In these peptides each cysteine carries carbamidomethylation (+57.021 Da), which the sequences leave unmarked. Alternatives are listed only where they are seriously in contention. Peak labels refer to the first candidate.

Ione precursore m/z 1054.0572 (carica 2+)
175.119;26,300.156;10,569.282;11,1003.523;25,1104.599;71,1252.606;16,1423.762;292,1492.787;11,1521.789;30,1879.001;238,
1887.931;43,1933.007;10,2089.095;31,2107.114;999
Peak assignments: 175.119 [y1+ +R] | 1104.599 [y10+] | 1423.762 [y12+ +YR] | 1879.001 [y17+] | 300.156 [b3+ +LDA] | 1003.523 [b9+] | 1933.007 [b18+] | 569.282 [y4-NH3+] | 2107.114 [precursor+]
Peptide candidates:
1) LDALGVDYRPPGGPLPWQR [90%]
Modified residues: none | Mass error: -0.6 ppm | Explained intensity: 93% | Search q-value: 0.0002 | Organism: Streptomyces rimosus | Measured neutral mass: 2106.100 Da | Order not fixed by the main ion series: L1-D2, L4-D7, Y8-R9, P10-Q18

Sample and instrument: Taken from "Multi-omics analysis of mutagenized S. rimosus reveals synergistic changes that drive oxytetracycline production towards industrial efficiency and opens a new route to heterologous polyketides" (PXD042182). Sample origin: Streptomyces rimosus subsp. rimosus. Conditions of this sample: material: cells. Proteins were digested with trypsin. The spectra were recorded on Q Exactive HF. Charge deconvolution was applied to those fragments whose charge was readable.